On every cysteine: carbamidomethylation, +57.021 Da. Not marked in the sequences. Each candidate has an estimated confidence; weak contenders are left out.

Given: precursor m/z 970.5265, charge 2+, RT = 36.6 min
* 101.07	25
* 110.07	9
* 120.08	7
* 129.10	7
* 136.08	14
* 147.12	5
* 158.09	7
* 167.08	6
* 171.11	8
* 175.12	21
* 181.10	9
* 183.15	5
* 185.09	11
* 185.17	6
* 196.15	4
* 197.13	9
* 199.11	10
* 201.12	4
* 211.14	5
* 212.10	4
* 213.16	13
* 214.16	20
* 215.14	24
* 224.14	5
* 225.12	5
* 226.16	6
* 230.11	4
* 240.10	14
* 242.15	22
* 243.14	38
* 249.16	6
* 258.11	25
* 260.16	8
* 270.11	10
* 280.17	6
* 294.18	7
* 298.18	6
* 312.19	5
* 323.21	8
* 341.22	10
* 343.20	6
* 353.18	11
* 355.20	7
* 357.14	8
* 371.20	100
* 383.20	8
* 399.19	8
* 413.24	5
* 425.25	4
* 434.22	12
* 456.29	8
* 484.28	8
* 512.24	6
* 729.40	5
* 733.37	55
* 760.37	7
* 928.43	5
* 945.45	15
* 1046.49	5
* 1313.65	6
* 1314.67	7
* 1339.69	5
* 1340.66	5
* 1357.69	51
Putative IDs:
1. LEQLVPTLTPDGLEQMR: 0.99
Modifications: none
Elemental formula: C84H142N22O28S
Calculated mass: 1939.0085 Da
Error: +15.4 ppm
Matched intensity: 75%
Backbone bonds with an ion: 8 of 16
Precursor neutral mass: 1939.038 Da
Residues whose order the peaks leave open: L1-E2, P6-T9, P10-D11, G12-E14, Q15-M16
Matched peaks: 101.07 (Q immonium) | 158.09 (y1-NH3) | 171.11 (int GL) | 175.12 (y1) | 181.10 (int PT-H2O) | 185.17 (int LV-CO) | 197.13 (int VP) | 199.11 (int PT) | 213.16 (int LV) | 214.16 (int QL-CO) | 215.14 (a2) | 225.12 (b2-H2O) | 230.11 (int EQ-CO) | 240.10 (int EQ-H2O) | 242.15 (int QL) | 243.14 (b2) | 258.11 (int EQ) | 270.11 (int PDG) | 294.18 (int PTL-H2O) | 312.19 (int PTL) | 341.22 (int QLV) | 343.20 (a3) | 353.18 (b3-H2O) | 371.20 (b3) | 383.20 (int PDGL) | 413.24 (int PTLT) | 434.22 (y3) | 484.28 (b4) | 512.24 (int PDGLE) | 733.37 (y6) | 928.43 (y8-NH3) | 945.45 (y8) | 1340.66 (y12-NH3) | 1357.69 (y12)

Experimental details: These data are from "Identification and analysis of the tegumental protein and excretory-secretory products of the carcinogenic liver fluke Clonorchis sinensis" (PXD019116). Species listed for the study: Rattus norvegicus and Clonorchis sinensis. Recorded for this sample: time: adult stage. Digest: trypsin. Measured on LTQ Orbitrap Elite.